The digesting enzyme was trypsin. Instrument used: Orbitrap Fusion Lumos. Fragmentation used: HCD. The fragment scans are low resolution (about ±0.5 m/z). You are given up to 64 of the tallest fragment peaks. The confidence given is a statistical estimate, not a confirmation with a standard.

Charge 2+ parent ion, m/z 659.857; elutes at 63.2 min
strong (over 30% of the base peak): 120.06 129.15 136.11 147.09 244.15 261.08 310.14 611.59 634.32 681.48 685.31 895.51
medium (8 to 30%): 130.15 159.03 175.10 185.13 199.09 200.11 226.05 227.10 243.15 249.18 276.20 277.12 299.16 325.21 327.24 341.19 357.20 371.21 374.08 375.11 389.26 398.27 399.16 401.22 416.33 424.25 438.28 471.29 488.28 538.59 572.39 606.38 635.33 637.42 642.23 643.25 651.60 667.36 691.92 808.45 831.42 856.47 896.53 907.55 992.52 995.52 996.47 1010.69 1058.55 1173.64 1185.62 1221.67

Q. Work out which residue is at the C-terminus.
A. The residue is lysine (K).

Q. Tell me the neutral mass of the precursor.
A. With 1.00728 as the proton mass, (m/z − 1.00728) × 2 = 1317.699 Da.

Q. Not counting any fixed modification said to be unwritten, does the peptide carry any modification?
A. Nope.

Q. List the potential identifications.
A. PPEFTLPLYNK, secure, 99%

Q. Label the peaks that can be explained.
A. 147.09 [y1], 261.08 [y2], 424.25 [y3], 634.32 [y5], 995.52 [y8], 1221.67 [y10], 611.59 [y10++], 471.29 [b4], 572.39 [b5], 685.31 [b6], 895.51 [b8], 1058.55 [b9], 129.15 [y1-H2O], 243.15 [y2-H2O], 244.15 [y2-NH3], 831.42 [y7-NH3], 667.36 [b6-H2O], 120.06 [imm(F)], 136.11 [imm(Y)], 896.53 [b8 isotope], 996.47 [y8 isotope]

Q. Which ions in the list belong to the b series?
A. b4, b5, b6, b8 and b9.

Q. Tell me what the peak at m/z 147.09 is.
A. Assignment for m/z 147.09: y1, i.e. the last residue (K), charge 1+.

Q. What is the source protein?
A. Titin (TTN, Q8WZ42), residues 32616 to 32626.